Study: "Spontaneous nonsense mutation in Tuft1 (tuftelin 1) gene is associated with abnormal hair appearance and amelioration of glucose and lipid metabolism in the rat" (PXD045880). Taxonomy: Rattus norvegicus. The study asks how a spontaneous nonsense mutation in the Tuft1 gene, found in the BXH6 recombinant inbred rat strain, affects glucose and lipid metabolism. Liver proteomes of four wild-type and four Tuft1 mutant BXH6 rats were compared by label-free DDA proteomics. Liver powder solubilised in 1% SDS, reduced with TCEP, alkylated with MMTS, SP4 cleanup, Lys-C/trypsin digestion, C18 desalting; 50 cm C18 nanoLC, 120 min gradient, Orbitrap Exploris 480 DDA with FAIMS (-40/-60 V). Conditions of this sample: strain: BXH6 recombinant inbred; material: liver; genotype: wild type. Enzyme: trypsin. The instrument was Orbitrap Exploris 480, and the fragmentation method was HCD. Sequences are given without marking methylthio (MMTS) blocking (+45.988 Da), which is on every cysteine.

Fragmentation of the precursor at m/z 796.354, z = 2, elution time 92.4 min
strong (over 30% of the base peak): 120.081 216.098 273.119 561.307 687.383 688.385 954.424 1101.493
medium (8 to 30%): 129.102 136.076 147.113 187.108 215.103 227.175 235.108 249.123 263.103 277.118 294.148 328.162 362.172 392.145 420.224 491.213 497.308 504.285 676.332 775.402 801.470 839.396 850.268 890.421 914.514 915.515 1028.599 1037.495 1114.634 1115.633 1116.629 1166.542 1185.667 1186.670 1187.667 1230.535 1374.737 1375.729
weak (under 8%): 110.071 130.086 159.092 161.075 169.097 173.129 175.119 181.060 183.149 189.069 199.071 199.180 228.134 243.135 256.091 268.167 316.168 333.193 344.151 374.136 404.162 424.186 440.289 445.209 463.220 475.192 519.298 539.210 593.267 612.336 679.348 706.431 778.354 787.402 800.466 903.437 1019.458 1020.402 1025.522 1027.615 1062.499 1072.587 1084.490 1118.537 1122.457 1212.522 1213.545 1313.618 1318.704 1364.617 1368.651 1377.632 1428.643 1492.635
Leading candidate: VDFEFDYDGPLM(ox)K
Confidence in the match: high, 99%
Chemical formula: C73H102N14O24S; Monoisotopic mass: 1590.6912 Da; Intensity explained: 48%; Bonds covered: 11 of 12; Protein's organism: Rattus norvegicus
Annotation: imm. F (120.081); y1-H2O (129.102); y1-NH3 (130.086); imm. Y (136.076); y1 (147.113); a2 (187.108); b2 (215.103); int. GPL (268.167); y2-NH3 (277.118); y2 (294.148); b3 (362.172); int. DFE-H2O (374.136); int. DFE (392.145); int. FEF (424.186); y4-CH4SO (440.289); a4 (463.220); b4 (491.213); y5-CH4SO (497.308); y4 (504.285); int. DFEF (539.210); y5 (561.307); y6-CH4SO (612.336); y6 (676.332); y7-CH4SO (775.402); y7 (839.396); y8-CH4SO (890.421); y8 (954.424); y9-CH4SO (1037.495); y9 (1101.493); y10-CH4SO (1166.542); y10-H2O (1212.522); y10 (1230.535); y12 (1492.635)